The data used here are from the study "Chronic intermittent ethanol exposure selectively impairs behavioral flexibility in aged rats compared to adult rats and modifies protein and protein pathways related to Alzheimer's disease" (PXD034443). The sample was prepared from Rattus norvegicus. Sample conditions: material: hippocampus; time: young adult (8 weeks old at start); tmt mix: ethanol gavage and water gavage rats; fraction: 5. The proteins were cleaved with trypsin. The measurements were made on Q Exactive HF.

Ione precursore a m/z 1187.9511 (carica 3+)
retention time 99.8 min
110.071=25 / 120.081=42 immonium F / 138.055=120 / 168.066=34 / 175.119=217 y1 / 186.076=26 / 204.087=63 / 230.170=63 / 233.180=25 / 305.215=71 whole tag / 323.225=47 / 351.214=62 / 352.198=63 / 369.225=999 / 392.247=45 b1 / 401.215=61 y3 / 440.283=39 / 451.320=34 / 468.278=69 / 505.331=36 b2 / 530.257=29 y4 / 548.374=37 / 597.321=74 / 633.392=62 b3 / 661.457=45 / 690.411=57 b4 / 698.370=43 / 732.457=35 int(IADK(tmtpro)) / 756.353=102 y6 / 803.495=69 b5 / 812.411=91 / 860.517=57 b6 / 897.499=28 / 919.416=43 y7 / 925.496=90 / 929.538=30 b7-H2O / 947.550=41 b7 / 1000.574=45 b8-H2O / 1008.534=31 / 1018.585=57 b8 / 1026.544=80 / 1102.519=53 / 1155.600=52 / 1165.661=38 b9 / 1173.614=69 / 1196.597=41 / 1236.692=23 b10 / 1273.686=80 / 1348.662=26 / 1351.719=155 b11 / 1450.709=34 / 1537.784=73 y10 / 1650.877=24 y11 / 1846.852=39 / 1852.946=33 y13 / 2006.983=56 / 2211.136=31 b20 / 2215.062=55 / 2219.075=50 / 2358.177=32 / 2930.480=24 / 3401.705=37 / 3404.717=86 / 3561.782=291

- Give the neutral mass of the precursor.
  Multiplying (m/z − 1.00728) by 3 gives a neutral mass of 3560.831 Da.

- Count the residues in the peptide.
  Peptide length = 28 residues.

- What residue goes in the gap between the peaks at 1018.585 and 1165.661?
  The gap amounts to 147.076; the matching residue is phenylalanine (F) at residue mass 147.068.

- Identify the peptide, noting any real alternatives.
  (tmtpro)-SLQGLGSAFADTSGIAMIADK(tmtpro)YPEEPER (0.99)
Looks chimeric with: (tmtpro)-YETNLTFVGC(cam)VGMLDPPR/2 at m/z 1187.10, with y3 369.225, b2 597.321, b3 698.370, b4 812.411, b5 925.496, b6 1026.544, b7 1173.614